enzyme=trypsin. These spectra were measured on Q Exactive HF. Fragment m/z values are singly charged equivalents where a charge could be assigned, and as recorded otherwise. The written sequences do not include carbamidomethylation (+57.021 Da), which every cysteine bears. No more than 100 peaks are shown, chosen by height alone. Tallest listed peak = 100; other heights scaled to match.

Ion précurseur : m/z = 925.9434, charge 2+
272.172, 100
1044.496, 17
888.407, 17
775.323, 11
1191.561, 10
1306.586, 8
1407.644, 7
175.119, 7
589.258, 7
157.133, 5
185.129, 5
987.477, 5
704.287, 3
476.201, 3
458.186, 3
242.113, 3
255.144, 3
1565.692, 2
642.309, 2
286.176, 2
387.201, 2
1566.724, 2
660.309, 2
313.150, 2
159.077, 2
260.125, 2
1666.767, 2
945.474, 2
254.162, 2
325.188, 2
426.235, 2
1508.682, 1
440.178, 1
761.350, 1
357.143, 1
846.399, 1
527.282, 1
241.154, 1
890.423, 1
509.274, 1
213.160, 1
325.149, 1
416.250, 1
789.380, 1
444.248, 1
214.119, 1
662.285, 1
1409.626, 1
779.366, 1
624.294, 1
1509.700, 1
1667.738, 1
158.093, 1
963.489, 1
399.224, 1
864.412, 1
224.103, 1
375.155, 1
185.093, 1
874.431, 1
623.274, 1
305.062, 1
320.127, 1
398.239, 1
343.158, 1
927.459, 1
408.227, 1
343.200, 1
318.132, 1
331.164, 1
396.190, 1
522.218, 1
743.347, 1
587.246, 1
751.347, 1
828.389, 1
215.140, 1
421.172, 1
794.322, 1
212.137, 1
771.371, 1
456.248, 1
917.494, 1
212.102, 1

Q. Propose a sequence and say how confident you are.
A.
  ALTGTTDFGVIADSDDPR, 99%

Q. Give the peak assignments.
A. a2 = 157.133, y1-17 = 158.093, int TG = 159.077, y1 = 175.119, b2 = 185.129, int VI = 213.160, int LT = 215.140, int TGT-18 = 242.113, y2-18 = 254.162, y2-17 = 255.144, int TGT = 260.125, y2 = 272.172, b3 = 286.176, int TTD = 318.132, int DFG = 320.127, b4-18 = 325.188, b4 = 343.200, y3 = 387.201, int VIAD = 399.224, a5 = 416.250, int TDFG = 421.172, b5-18 = 426.235, b5 = 444.248, b6-18 = 527.282, y5 = 589.258, b7-18 = 642.309, b7 = 660.309, y6 = 704.287, y7 = 775.323, b8-18 = 789.380, b9-18 = 846.399, b9 = 864.412, y8 = 888.407, y17^2+ = 890.423, b10-18 = 945.474, b10 = 963.489, y9 = 987.477, y10 = 1044.496, y11 = 1191.561, y12 = 1306.586, y13 = 1407.644, y14 = 1508.682, y15 = 1565.692, y16 = 1666.767

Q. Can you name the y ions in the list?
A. y1, y2, y3, y5, y6, y7, y8, y9, y10, y11, y12, y13, y14, y15, y16 and y17.

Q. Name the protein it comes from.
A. Probable acetate kinase (BJF96_g2322, A0AA45APY3), residues 293 to 310 (not unique: other genes encoding it, 1).

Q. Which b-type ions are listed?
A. b2, b3, b4, b5, b7, b9 and b10.